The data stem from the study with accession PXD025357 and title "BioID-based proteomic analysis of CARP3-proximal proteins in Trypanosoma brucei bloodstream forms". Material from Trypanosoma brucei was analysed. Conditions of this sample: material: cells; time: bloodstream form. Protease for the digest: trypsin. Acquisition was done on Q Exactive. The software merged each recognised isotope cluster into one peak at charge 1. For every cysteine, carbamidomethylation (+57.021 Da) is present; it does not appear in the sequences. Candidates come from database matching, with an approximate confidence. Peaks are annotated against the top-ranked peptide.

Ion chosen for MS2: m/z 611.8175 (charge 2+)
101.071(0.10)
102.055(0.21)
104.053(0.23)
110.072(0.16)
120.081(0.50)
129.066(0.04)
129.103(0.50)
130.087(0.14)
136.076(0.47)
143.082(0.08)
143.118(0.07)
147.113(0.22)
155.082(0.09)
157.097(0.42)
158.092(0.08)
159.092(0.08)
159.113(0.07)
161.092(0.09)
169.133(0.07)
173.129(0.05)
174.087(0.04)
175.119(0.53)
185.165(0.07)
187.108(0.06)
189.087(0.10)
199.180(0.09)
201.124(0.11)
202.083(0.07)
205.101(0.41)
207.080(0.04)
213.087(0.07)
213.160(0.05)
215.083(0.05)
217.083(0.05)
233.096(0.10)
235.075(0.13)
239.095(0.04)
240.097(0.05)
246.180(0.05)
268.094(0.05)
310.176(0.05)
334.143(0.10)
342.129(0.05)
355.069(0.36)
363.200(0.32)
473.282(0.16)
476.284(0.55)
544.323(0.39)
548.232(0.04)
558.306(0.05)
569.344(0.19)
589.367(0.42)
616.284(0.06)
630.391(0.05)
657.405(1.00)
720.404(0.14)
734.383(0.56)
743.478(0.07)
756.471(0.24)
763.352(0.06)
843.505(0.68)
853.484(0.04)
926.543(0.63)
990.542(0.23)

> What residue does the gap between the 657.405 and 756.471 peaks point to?
Observed difference: 99.066. Matching residue: valine (V). Residue mass: 99.068.

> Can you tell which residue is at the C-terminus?
The residue is arginine (R).

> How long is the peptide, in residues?
Residue count: 11.

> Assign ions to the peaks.
104.05 (immonium M), 158.09 (y1-NH3), 175.12 (y1), 205.10 (a2), 215.08 (b2-H2O), 233.10 (b2), 334.14 (internal M[Oxidation]SV), 473.28 (y4), 544.32 (y5), 657.41 (y6), 756.47 (y7), 843.51 (y8), 926.54 (y9-CH4SO), 990.54 (y9)

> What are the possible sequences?
TMM[Oxidation]SVLANALR [99%]

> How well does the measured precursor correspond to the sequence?
The theoretical m/z is 611.8178, which gives an error of -0.4 ppm.